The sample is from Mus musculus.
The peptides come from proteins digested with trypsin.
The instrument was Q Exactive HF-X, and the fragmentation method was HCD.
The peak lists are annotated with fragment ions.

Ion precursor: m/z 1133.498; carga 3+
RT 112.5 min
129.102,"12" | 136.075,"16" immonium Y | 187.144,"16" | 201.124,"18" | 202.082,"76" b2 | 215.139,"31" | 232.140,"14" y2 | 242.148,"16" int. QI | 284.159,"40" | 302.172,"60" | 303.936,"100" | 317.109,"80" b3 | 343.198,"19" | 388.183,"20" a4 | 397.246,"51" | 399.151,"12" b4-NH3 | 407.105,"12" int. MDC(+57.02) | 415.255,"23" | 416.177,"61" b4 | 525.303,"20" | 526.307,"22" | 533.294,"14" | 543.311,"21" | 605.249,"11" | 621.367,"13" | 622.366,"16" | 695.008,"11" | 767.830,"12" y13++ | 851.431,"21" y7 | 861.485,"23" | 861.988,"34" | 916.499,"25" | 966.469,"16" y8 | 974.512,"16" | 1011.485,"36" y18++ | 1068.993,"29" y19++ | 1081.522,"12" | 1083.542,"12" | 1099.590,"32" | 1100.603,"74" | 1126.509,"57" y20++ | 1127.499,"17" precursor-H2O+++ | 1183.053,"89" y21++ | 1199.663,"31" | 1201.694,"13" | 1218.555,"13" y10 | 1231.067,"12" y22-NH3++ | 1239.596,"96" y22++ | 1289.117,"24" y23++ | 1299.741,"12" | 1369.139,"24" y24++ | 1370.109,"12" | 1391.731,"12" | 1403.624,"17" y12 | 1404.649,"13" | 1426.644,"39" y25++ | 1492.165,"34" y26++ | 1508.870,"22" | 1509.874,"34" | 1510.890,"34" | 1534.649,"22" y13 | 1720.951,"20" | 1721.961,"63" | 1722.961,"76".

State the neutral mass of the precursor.
Neutral mass: 3397.472 Da; formula: (m/z − 1.00728) × 3.

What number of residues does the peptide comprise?
Its length is 30 residues.

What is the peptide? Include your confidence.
{"NSDVMDC(+57.02)VILDDGGFLLMANHDDYTNQIGR": "90%"}